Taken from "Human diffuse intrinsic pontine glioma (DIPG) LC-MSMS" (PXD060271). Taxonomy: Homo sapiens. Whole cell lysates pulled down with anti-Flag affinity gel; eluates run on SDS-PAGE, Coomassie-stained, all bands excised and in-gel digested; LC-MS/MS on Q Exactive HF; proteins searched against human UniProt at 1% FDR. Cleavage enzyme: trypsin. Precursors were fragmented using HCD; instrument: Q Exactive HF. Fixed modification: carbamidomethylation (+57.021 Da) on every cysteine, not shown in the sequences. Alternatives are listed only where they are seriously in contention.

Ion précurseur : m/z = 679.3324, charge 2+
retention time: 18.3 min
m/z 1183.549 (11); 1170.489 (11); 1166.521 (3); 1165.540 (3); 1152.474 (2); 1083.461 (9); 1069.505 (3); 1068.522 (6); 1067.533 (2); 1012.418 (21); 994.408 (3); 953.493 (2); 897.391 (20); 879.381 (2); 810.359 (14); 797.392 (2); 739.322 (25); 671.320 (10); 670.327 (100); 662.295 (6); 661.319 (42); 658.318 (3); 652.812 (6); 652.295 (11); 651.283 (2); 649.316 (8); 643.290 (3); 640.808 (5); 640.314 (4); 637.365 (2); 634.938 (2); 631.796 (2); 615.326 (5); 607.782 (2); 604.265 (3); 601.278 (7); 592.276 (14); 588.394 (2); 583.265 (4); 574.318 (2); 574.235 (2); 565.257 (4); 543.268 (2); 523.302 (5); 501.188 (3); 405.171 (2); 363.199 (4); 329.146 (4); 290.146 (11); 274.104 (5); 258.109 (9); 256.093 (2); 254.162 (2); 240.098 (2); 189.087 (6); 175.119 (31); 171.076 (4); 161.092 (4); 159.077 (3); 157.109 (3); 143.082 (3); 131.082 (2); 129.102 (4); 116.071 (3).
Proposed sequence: RPGAAASGERDDR
Estimated confidence: almost certain, 99%
Molecular formula: C52H88N22O21; Theoretical neutral mass: 1356.6494 Da; Matched intensity: 41%; Cleavages seen: 6 of 12; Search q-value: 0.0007; From protein: Breakpoint cluster region protein (BCR, P11274); Location: 133-145; Protein's organism: Homo sapiens; Precursor neutral mass: 1356.650 Da; Residues the ladder does not order: G3-E9
Marked peaks:
m/z 1183.549 (11) = b12; 1170.489 (11) = ?; 1166.521 (3) = b12-NH3; 1165.540 (3) = b12-H2O; 1152.474 (2) = ?; 1083.461 (9) = ?; 1069.505 (3) = ?; 1068.522 (6) = b11; 1067.533 (2) = ?; 1012.418 (21) = ?; 994.408 (3) = ?; 953.493 (2) = b10; 897.391 (20) = ?; 879.381 (2) = ?; 810.359 (14) = ?; 797.392 (2) = b9; 739.322 (25) = ?; 671.320 (10) = ?; 670.327 (100) = precursor-H2O^2; 662.295 (6) = ?; 661.319 (42) = ?; 658.318 (3) = ?; 652.812 (6) = ?; 652.295 (11) = ?; 651.283 (2) = ?; 649.316 (8) = ?; 643.290 (3) = ?; 640.808 (5) = ?; 640.314 (4) = ?; 637.365 (2) = ?; 634.938 (2) = ?; 631.796 (2) = ?; 615.326 (5) = ?; 607.782 (2) = ?; 604.265 (3) = ?; 601.278 (7) = y12^2; 592.276 (14) = b12^2; 588.394 (2) = ?; 583.265 (4) = ?; 574.318 (2) = ?; 574.235 (2) = ?; 565.257 (4) = ?; 543.268 (2) = y4-H2O; 523.302 (5) = ?; 501.188 (3) = ?; 405.171 (2) = y3; 363.199 (4) = ?; 329.146 (4) = ?; 290.146 (11) = y2; 274.104 (5) = internal SGE; 258.109 (9) = ?; 256.093 (2) = internal SGE-H2O; 254.162 (2) = b2; 240.098 (2) = ?; 189.087 (6) = ?; 175.119 (31) = y1; 171.076 (4) = ?; 161.092 (4) = ?; 159.077 (3) = ?; 157.109 (3) = y1-H2O; 143.082 (3) = ?; 131.082 (2) = ?; 129.102 (4) = ?; 116.071 (3) = ?.